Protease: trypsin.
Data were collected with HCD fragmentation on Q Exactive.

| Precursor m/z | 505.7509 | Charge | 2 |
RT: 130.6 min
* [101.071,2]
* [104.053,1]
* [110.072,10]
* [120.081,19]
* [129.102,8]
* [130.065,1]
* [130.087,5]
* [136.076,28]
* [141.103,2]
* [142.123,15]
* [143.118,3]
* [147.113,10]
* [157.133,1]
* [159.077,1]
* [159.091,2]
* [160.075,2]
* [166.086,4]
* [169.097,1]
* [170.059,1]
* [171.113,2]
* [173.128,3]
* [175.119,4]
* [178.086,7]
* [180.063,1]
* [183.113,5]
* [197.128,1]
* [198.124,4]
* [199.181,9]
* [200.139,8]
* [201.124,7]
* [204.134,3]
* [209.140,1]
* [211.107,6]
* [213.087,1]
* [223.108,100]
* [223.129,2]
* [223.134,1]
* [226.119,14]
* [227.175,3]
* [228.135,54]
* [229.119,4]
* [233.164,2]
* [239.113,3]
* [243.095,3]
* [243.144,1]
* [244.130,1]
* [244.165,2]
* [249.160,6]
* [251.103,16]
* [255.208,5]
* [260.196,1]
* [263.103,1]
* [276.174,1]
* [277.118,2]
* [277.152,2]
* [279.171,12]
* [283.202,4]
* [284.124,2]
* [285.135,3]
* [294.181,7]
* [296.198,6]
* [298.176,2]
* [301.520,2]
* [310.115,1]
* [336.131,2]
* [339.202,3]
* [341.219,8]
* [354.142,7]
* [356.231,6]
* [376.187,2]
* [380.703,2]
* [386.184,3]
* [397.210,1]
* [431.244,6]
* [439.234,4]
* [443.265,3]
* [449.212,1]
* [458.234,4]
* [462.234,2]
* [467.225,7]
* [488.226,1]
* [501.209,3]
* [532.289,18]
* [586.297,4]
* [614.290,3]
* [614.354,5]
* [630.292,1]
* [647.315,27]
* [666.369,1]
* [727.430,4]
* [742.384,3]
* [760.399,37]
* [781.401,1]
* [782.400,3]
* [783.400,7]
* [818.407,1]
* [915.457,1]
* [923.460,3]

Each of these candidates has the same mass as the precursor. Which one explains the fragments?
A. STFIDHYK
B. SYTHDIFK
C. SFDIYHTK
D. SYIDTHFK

D = SYIDTHFK. Matched b and y fragment ions: 3 for A, 7 for B, 3 for C and 10 for D.

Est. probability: 99%
Ion assignments:
ion	m/z
imm H	110.072
imm F	120.081
y_1-H2O	129.102
y_1-NH3	130.087
imm Y	136.076
y_1	147.113
int. ID-CO	201.124
a_2	223.108
int. ID	229.119
int. TH	239.113
b_2	251.103
y_2-NH3	277.152
int. HF	285.135
y_2	294.181
int. DTH-H2O	336.131
int. DTH	354.142
y_6++	380.703
int. THF	386.184
y_3	431.244
y_7++	462.234
int. IDTH	467.225
int. DTHF	501.209
y_4	532.289
y_5-NH3	630.292
y_5	647.315
y_6-H2O	742.384
y_6	760.399
y_7	923.460